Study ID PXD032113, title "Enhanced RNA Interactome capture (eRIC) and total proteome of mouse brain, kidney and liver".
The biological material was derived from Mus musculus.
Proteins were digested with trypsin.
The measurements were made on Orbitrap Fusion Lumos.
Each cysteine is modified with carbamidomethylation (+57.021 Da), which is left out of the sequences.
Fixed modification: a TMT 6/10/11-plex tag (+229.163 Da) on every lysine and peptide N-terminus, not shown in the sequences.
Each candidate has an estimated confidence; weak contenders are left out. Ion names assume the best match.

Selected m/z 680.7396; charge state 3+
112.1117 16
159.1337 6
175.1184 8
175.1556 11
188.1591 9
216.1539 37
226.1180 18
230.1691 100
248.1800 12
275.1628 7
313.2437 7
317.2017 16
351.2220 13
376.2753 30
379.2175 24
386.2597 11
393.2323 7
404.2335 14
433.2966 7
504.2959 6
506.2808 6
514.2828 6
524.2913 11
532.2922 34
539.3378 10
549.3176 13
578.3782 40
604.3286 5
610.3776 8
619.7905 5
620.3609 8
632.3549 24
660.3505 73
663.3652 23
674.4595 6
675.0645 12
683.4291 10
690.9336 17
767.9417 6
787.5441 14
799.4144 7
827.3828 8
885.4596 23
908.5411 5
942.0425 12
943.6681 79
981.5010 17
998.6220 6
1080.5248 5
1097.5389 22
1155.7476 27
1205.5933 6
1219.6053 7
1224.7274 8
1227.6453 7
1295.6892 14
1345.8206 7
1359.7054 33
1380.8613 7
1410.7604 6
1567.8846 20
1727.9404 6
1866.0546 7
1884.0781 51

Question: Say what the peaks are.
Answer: y1 +K 376.2753 | y4 +LKP 943.6681 | y6 +PD 1155.7476 | y6^2 578.3782 | y8 +PQ 1380.8613 | y8^2 690.9336 | b1 +S 317.2017 | b2 +S 404.2335 | b3 +Q 532.2922 | b4 +Q 660.3505 | b6 +PQ 885.4596 | b8 +PD 1097.5389 | b10 +LK 1567.8846 | b3-18 514.2828 | a3 504.2959 | a4 632.3549 | prec-17^3 675.0645 | internal PDLK 683.4291 | internal PQPDLK 908.5411 | cleaved tag 230.1691

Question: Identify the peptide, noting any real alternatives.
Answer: SSQQPQPDLKPK
Estimated probability: 0.99

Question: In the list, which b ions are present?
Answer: b1, b2, b3, b4, b6, b8 and b10.